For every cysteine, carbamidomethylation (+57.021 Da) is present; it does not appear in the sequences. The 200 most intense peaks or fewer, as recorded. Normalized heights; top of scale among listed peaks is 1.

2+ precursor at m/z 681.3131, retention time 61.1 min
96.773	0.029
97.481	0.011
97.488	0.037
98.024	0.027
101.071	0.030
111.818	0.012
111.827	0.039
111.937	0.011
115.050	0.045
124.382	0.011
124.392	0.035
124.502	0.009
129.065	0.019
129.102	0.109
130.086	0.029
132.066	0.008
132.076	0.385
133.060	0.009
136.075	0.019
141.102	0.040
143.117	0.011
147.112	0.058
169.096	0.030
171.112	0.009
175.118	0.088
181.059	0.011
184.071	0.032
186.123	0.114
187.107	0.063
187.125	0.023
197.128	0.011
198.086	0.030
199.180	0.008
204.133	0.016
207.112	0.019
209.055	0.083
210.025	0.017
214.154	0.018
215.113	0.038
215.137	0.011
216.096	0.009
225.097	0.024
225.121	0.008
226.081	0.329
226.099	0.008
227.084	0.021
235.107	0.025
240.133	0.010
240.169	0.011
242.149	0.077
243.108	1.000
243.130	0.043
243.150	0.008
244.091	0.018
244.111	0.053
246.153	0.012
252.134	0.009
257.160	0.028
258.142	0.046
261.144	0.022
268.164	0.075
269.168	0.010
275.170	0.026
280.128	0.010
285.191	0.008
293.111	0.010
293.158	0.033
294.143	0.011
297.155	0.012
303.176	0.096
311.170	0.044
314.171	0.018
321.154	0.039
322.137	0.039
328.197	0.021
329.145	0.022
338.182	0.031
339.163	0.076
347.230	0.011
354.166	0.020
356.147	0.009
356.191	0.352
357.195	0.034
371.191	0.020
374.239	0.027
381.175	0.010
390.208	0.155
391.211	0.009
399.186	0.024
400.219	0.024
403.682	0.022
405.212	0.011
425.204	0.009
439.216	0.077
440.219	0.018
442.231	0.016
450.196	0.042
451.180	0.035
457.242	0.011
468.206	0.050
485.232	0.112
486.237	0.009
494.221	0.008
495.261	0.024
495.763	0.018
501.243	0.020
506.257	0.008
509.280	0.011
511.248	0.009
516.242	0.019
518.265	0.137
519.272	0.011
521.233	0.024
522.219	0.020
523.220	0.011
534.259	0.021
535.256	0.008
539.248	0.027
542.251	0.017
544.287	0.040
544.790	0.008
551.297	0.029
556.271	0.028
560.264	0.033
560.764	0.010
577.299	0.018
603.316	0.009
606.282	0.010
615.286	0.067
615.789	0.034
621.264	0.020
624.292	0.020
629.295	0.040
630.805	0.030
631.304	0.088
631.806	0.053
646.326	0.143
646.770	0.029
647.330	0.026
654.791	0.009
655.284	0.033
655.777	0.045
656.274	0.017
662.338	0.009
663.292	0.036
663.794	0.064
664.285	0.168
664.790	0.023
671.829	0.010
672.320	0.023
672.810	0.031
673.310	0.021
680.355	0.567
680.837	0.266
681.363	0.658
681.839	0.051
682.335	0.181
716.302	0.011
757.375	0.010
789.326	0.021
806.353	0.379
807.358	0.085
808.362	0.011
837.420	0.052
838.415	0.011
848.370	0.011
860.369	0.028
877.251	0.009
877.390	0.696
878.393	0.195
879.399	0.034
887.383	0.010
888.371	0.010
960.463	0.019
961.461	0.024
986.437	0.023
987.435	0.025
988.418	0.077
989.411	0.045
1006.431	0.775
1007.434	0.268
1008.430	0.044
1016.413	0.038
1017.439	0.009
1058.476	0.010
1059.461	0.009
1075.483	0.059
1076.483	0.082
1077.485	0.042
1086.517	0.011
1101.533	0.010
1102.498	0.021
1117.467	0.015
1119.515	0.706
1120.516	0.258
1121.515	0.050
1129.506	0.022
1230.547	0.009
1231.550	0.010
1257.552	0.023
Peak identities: 175.118: y1 | 246.153: y2 | 303.176: y3 | 390.208: y4 | 518.265: y5 | 646.326: y6 | 806.353: y7 | 403.682: y7(2+) | 877.390: y8 | 1006.431: y9 | 1119.515: y10 | 560.264: y10(2+) | 624.292: y11(2+) | 243.108: b2 | 356.191: b3 | 485.232: b4 | 556.271: b5 | 716.302: b6 | 501.243: y5-NH3 | 629.295: y6-NH3 | 789.326: y7-NH3 | 860.369: y8-NH3 | 988.418: y9-H2O | 1102.498: y10-NH3 | 1230.547: y11-NH3 | 615.286: y11-H2O(2+) | 225.097: b2-H2O | 226.081: b2-NH3 | 338.182: b3-H2O | 339.163: b3-NH3 | 468.206: b4-NH3 | 539.248: b5-NH3 | 215.113: a2 | 328.197: a3 | 457.242: a4 | 129.065: int(GA) | 198.086: int(QS-H2O) | 214.154: int(QL-CO) | 216.096: int(QS) | 242.149: int(QL) | 314.171: int(LEA) | 371.191: int(QLE) | 442.231: int(QLEA) | 101.071: imm Q | 226.099: b2-H2O M+1 | 227.084: b2-NH3 M+1 | 243.150: int(QL) M+1 | 357.195: b3 M+1 | 391.211: y4 M+1 | 486.237: b4 M+1 | 519.272: y5 M+1 | 560.764: y10(2+) M+1 | 615.789: y11-H2O(2+) M+1 | 647.330: y6 M+1 | 807.358: y7 M+1 | 808.362: y7 M+2 | 878.393: y8 M+1 | 879.399: y8 M+2 | 1007.434: y9 M+1 | 1008.430: y9 M+2 | 1120.516: y10 M+1 | 1121.515: y10 M+2 | 1231.550: y11-NH3 M+1
Proposed peptide: NQLEACQQSGAR
How sure: 99%
Modifications: only the fixed ones
Formula: C52H88N20O21S
Calculated monoisotopic mass: 1360.6154 Da
Precursor mass error: -2.7 ppm
Explained intensity: 55%
Bond coverage: 11 of 11
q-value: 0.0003

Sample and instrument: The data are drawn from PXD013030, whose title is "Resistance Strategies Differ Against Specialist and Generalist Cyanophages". Sample details: organism: Synechococcus; treatment: cyanophage infection. The protein sample was treated with trypsin for digestion. Spectra were recorded on Q Exactive using HCD fragmentation.